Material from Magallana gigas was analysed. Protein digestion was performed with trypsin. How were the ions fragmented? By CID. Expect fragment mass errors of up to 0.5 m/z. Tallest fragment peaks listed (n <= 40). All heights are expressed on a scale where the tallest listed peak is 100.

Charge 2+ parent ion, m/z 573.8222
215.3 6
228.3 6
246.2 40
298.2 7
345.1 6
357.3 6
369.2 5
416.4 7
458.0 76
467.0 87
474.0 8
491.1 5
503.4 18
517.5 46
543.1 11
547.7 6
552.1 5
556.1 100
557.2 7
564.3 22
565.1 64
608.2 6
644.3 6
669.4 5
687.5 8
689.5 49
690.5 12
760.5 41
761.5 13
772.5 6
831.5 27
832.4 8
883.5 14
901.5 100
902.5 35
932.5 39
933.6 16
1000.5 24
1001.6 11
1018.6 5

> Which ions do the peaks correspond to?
{"246.2": "y2 +VK", "503.4": "y4 +KE", "689.5": "y6 +GE", "760.5": "y7 +A", "831.5": "y8 +A", "416.4": "y8(2+)", "932.5": "y9 +T", "467.0": "y9(2+)", "517.5": "y10(2+) +T", "215.3": "b2 +IT", "644.3": "b7", "772.5": "b8 +K", "901.5": "b9 +E", "1000.5": "b10 +V", "228.3": "y2-18", "357.3": "y3-18", "298.2": "b3-18", "369.2": "b4-18", "883.5": "b9-18", "565.1": "prec-18(2+)", "690.5": "y6 iso1", "761.5": "y7 iso1", "832.4": "y8 iso1", "902.5": "b9 iso1", "933.6": "y9 iso1", "1001.6": "b10 iso1"}

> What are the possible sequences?
* ITTAAGEKEVK - 0.99

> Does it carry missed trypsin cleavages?
The peptide has 1, after K8.

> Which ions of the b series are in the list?
b2, b7, b8, b9 and b10.

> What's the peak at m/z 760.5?
It is y7 at m/z 760.5: the last 7 residues (AGEKEVK), charge 1+.

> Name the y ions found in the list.
y2, y4, y6, y7, y8, y9 and y10.